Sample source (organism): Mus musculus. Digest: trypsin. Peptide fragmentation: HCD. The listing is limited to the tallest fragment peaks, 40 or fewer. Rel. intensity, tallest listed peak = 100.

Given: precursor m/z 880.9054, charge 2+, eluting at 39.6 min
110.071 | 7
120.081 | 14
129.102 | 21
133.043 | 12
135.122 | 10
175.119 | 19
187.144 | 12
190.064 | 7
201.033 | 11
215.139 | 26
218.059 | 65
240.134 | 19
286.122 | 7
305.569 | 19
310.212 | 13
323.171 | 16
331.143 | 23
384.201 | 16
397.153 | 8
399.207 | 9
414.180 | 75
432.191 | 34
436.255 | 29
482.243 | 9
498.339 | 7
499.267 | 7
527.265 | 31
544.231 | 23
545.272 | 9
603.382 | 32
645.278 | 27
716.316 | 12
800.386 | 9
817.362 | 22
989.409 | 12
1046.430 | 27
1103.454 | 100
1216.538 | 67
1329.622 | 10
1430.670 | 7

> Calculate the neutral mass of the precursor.
The expression (m/z − 1.00728) × 2 evaluates to 1759.796 Da.

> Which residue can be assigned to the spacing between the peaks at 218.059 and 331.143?
The gap comes to 113.084. The residue that fits is leucine or isoleucine (L/I), residue mass 113.084.

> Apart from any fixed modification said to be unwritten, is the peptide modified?
Yes, carbamidomethylation on C2, carbamidomethylation on C14, carbamidomethylation on C15 and a heavy SILAC label on K17.

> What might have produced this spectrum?
GC(cam)ITIIGGGDTATC(cam)C(cam)AK(+6)
Confidence: almost certain

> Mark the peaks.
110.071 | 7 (?)
120.081 | 14 (?)
129.102 | 21 (?)
133.043 | 12 (imm C(cam))
135.122 | 10 (y1-H2O)
175.119 | 19 (?)
187.144 | 12 (int. IT-CO)
190.064 | 7 (a2)
201.033 | 11 (?)
215.139 | 26 (int. IT)
218.059 | 65 (b2)
240.134 | 19 (?)
286.122 | 7 (?)
305.569 | 19 (?)
310.212 | 13 (?)
323.171 | 16 (?)
331.143 | 23 (b3)
384.201 | 16 (y3)
397.153 | 8 (?)
399.207 | 9 (?)
414.180 | 75 (b4-H2O)
432.191 | 34 (b4)
436.255 | 29 (?)
482.243 | 9 (?)
498.339 | 7 (?)
499.267 | 7 (?)
527.265 | 31 (b5-H2O)
544.231 | 23 (y4)
545.272 | 9 (b5)
603.382 | 32 (?)
645.278 | 27 (y5)
716.316 | 12 (y6)
800.386 | 9 (?)
817.362 | 22 (y7)
989.409 | 12 (y9)
1046.430 | 27 (y10)
1103.454 | 100 (y11)
1216.538 | 67 (y12)
1329.622 | 10 (y13)
1430.670 | 7 (y14)

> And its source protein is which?
Phosphoglycerate kinase 1 (Pgk1, P09411), residues 366 to 382.

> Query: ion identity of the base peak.
The signal at m/z 1103.454 is annotated y11: the last 11 residues (GGGDTATCCAK), charge 1+.

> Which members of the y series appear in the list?
y3, y4, y5, y6, y7, y9, y10, y11, y12, y13 and y14.

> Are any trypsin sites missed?
Zero.